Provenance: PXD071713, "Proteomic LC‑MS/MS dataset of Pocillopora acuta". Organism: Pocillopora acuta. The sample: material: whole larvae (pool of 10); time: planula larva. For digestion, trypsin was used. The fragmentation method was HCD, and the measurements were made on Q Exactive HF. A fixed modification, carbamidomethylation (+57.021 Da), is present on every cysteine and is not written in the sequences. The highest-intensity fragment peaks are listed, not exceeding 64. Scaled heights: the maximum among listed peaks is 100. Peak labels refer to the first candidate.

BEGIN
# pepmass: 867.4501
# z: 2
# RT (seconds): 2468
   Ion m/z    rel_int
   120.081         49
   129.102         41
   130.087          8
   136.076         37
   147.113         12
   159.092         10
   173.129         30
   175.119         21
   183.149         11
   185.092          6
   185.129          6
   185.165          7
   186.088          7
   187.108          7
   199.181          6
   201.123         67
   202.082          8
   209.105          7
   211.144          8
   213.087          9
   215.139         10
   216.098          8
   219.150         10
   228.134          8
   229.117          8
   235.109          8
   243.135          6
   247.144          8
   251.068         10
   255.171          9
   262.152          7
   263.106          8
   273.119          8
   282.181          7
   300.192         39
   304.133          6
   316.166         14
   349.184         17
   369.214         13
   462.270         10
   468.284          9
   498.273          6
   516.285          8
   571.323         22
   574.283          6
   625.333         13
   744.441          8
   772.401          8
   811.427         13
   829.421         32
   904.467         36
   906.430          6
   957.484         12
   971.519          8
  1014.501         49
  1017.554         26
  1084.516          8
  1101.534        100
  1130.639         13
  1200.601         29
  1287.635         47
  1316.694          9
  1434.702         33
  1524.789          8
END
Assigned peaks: imm F 120.08, imm Y 136.08, a(2) 173.13, y(1) 175.12, int GQ 186.09, int SV 187.11, b(2) 201.12, int VF-CO 219.15, int FS 235.11, int VF 247.14, y(2) 262.15, b(3)-H2O 282.18, b(3) 300.19, y(3) 349.18, y(4) 462.27, b(5)-H2O 516.29, y(5) 625.33, y(6) 772.40, y(7) 829.42, y(8) 957.48, y(9) 1014.50, y(10)-NH3 1084.52, y(10) 1101.53, y(11) 1200.60, y(12) 1287.64, y(13) 1434.70
Interpretation: SLVFSVSGQGFYLSSR (confident)
Mods: none
Theoretical neutral mass: 1732.8784 Da
Cleavages seen: 14 of 15
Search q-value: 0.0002
Probable second peptide in the scan: SGQFDALICGGALLTGR/2 at m/z 868.44, with b(3) 273.12, y(8) 744.44, y(9) 904.47, y(10) 1017.55, y(11) 1130.64, y(13) 1316.69